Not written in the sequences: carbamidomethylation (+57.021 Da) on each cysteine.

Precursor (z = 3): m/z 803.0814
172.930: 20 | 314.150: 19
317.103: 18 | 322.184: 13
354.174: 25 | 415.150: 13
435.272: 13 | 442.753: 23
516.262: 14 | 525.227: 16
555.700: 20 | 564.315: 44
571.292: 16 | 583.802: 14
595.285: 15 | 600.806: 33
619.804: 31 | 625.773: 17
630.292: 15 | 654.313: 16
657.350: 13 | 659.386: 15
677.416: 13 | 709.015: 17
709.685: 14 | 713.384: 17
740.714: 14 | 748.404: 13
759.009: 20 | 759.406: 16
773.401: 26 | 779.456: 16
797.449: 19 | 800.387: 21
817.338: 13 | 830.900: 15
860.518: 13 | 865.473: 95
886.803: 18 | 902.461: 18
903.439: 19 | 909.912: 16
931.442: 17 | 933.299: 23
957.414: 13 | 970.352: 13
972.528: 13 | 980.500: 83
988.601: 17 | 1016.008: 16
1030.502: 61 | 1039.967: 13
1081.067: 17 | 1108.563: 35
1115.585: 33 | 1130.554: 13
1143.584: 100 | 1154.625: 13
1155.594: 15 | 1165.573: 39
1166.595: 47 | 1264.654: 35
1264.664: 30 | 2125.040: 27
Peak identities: 322.18 y2, 435.27 y3, 564.32 y4, 659.39 y5-H2O, 773.40 b6, 865.47 y7, 980.50 y8, 1030.50 b8, 1108.56 y9, 1115.59 a9, 1143.58 b9, 1165.57 y10, 1264.65 y11
Candidates:
1. VMLDKWEQIVGQDSTLEIFR, confident
Elemental formula: C108H171N27O33S; Calculated monoisotopic mass: 2406.2253 Da; Bond coverage: 10 of 19; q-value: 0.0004; Protein match: Cytochrome P450 4A12A (Cyp4a12a, Q91WL5); Species: Mus musculus; Precursor neutral mass: 2406.222 Da; Stretches of unproven order: V1-W6, E7-Q8, S14-L16, F19-R20

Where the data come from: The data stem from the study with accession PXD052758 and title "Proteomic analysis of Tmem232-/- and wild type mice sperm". The sample derives from Mus musculus. The sample: material: sperm from caudal epididymis; time: 8 weeks old; multiplexed genotypes: Tmem232 knockout and wild type. The protease used was trypsin. Recorded on timsTOF Pro. Note that fragments of known charge are reported as if singly charged.